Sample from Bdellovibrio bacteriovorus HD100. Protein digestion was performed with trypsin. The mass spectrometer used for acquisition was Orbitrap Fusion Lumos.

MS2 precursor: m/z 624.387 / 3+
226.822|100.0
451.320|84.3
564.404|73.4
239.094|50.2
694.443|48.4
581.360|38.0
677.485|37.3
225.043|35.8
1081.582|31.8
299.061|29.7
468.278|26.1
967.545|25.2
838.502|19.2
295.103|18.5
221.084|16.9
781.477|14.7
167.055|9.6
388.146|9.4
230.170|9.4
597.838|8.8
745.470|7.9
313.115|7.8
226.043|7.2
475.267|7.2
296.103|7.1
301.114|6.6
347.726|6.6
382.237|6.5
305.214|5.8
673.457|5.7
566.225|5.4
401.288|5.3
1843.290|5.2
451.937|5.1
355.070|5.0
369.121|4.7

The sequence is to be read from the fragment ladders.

For the precursor at m/z 624.387 in charge state 3+, the neutral mass is 1870.139 Da.

y series read C-terminus first; origin at water plus a proton (19.018):
y1 451.320: +432.302 = K(+304.21)
y2 564.404: +113.084 = L/I
y3 677.485: +113.081 = L/I
The last y ion falls 1193.66 short of MH+, which corresponds to an unassigned stretch

b ions read from the N-terminal end; the starting point is a proton (1.007):
b1 468.278: +467.271 = Y with the terminal +304.21
b2 581.360: +113.082 = L/I
b3 694.443: +113.083 = L/I
b4 781.477: +87.034 = S
b5 838.502: +57.025 = G
b6 967.545: +129.043 = E
b7 1081.582: +114.037 = N

Given the precursor mass, the b ion at 1081.582 and the y ion at 677.485 break bonds that are 113.09 apart: L/I

The matching peptide is [TMTpro]-YILSGENILIK[TMTpro]; 1870.142 Da is its calculated mass. Note that the steps do not separate L from I.

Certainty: 0.99
Matched peaks:
- 301.114: int(GEN)
- 305.214: tag ion
- 388.146: int(SGEN)
- 451.320: y1
- 468.278: b1
- 564.404: y2
- 581.360: b2
- 677.485: y3
- 694.443: b3
- 781.477: b4
- 838.502: b5
- 967.545: b6
- 1081.582: b7